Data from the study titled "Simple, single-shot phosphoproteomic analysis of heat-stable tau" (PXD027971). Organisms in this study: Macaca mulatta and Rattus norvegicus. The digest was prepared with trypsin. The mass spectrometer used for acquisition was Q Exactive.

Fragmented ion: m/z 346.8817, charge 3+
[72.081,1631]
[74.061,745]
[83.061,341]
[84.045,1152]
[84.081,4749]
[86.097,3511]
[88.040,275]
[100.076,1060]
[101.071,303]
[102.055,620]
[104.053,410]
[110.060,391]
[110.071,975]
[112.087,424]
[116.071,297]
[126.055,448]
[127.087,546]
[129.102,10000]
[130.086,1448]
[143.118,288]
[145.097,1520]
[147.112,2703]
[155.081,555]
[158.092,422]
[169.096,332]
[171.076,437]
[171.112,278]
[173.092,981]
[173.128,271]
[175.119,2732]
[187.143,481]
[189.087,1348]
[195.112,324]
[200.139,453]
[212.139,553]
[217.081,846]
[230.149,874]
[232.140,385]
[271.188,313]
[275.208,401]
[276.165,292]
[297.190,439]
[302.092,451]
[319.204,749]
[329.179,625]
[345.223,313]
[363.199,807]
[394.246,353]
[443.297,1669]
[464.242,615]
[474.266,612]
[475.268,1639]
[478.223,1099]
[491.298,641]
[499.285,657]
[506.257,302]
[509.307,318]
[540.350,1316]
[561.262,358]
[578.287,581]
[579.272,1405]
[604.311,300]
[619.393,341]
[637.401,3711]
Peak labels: 147.11 y1 +K | 74.06 y1^2+ | 275.21 y2 +K | 443.30 y4 +PA | 540.35 y5 +P | 637.40 y6 +P | 319.20 y6^2+ | 173.09 b2 +AT | 499.29 b5 +TKP | 129.10 y1-18 | 130.09 y1-17 | 155.08 b2-18 | 145.10 a2 | 297.19 int(PAK) | 394.25 int(PPAK) | 491.30 int(PPPAK) | 84.08 imm. K-17
Possible identities: {"ATTKPPPAKK": "99%"}
Error: -0.1 ppm
Bonds covered: 6 of 9
Order not shown by the fragments: A1-T2, T3-K4, P7-A8